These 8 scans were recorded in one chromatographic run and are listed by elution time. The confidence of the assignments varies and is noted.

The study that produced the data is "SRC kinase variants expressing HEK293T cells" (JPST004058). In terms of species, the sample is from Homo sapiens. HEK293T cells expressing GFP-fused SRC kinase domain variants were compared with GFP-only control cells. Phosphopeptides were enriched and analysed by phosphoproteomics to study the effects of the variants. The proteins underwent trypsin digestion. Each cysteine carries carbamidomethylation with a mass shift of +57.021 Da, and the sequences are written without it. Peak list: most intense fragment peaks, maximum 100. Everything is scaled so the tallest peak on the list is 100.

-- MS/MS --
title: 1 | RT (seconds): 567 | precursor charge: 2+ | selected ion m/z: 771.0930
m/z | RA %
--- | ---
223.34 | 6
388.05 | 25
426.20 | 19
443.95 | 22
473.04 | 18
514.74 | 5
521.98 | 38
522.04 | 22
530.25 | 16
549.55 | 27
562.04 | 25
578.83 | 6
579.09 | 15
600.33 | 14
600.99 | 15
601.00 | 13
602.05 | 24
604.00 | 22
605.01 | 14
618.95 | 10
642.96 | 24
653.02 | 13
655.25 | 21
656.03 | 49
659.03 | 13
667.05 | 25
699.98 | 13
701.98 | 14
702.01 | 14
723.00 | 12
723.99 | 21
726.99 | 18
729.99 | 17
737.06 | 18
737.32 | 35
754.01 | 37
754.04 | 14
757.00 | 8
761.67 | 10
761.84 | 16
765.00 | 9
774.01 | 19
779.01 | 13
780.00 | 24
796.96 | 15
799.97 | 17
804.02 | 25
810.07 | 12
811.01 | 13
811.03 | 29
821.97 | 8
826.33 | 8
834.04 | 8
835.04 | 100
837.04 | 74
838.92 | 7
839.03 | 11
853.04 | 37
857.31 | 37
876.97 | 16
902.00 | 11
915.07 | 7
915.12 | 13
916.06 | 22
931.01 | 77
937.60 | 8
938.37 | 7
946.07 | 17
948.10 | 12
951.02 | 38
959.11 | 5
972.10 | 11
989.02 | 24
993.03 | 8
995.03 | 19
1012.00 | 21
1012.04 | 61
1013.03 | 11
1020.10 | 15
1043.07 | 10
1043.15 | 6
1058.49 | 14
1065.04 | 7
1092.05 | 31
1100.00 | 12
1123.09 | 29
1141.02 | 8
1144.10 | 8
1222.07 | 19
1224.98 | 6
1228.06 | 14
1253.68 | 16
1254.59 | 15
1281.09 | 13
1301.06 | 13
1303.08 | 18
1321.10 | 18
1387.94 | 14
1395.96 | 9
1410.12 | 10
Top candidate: no confident match

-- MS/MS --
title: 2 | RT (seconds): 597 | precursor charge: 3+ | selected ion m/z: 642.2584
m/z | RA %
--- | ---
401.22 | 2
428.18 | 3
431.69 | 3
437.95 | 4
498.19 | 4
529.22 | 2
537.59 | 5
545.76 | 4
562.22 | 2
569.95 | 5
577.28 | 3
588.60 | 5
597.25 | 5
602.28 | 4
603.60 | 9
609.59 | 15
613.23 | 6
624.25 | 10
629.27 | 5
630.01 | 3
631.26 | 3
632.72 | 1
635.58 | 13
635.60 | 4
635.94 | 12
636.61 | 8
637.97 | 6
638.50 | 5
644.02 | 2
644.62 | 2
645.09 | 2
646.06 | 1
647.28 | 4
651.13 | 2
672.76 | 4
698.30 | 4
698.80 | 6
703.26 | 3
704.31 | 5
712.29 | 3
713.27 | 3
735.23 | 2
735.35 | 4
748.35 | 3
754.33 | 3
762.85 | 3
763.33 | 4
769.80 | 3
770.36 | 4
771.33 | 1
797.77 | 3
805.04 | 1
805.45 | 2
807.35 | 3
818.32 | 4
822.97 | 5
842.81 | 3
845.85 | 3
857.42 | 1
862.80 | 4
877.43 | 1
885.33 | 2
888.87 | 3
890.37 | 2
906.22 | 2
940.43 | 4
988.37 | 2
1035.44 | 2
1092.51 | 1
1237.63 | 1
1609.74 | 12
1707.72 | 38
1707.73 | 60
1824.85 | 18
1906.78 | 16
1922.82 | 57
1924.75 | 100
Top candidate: no peptide assigned

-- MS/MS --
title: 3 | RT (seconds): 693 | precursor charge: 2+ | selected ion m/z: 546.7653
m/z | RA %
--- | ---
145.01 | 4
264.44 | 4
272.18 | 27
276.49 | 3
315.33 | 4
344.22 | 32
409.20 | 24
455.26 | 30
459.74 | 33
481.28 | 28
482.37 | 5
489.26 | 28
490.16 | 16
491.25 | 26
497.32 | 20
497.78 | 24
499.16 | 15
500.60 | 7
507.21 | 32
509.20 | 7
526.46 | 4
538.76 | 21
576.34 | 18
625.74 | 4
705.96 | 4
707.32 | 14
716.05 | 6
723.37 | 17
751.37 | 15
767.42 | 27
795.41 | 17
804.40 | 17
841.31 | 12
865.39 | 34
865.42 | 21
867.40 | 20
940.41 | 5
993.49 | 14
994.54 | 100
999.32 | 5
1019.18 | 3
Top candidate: VQS(+79.97)LAQNPR (prob. 0.80); else none of these (prob. 0.20)
Fragment ions: 481.28 [b5-H3PO4+], 497.78 [precursor-H3PO4++], 707.32 [b6+], 723.37 [b7-H3PO4+], 767.42 [y7-H3PO4+], 865.39 [y7+]

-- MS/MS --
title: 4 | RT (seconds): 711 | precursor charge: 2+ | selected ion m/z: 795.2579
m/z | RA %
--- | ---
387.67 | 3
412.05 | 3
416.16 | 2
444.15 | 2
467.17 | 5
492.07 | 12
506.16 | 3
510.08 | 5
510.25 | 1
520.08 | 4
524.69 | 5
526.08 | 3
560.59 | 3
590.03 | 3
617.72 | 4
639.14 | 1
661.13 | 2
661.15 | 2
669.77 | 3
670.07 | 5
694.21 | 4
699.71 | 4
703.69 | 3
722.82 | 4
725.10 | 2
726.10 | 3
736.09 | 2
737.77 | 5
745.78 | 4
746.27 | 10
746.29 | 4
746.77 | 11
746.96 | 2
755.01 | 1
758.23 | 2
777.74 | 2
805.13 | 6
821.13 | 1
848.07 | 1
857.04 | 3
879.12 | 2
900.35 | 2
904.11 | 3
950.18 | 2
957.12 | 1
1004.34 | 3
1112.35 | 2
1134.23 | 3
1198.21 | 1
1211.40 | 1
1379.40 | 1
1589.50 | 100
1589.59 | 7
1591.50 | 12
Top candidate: none found

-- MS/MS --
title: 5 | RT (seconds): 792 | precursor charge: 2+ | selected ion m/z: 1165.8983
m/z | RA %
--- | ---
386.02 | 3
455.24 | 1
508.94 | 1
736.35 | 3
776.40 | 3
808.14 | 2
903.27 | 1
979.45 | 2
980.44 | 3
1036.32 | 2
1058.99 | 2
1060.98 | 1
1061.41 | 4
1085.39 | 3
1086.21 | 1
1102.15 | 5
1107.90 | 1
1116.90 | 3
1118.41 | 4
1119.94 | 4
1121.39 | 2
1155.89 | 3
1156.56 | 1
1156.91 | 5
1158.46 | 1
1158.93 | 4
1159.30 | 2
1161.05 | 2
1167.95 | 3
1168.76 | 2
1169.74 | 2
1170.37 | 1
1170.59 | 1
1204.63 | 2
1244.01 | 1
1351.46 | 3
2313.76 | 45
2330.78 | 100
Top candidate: unidentified

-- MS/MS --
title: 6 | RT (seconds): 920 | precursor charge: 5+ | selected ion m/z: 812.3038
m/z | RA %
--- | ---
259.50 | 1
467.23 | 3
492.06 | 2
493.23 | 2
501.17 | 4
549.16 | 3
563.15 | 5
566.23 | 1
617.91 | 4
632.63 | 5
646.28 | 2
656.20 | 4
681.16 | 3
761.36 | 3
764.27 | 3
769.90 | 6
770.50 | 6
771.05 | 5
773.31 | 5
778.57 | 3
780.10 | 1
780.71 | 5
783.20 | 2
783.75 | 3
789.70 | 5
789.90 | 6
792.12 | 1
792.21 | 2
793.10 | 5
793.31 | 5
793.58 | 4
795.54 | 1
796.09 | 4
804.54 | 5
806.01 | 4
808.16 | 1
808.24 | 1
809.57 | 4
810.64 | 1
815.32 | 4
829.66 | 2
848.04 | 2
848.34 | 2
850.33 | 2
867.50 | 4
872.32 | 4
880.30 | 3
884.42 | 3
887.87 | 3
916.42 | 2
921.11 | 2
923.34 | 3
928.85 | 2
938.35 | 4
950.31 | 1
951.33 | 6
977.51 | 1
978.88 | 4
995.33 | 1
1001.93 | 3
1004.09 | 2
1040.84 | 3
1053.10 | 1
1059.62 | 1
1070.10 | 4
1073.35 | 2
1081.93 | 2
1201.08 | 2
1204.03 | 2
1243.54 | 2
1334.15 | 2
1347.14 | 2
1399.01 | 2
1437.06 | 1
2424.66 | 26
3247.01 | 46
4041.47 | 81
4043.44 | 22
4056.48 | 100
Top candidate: unassigned

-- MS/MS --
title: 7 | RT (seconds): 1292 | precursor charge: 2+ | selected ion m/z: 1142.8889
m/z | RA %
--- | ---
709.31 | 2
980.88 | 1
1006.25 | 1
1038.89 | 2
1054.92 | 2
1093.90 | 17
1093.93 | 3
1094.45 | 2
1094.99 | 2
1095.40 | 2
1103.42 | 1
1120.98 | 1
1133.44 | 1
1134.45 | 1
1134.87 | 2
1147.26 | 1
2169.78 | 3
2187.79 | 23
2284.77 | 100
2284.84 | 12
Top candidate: no confident match

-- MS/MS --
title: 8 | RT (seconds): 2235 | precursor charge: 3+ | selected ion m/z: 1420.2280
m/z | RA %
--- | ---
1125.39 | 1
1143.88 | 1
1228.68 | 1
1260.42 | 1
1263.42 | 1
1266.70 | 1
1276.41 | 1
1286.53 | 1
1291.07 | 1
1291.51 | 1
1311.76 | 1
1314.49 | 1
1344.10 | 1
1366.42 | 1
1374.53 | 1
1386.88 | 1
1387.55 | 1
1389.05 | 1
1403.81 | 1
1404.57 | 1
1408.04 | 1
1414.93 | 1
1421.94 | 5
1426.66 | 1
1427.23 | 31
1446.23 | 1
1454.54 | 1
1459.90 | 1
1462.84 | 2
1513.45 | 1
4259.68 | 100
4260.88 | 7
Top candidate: unknown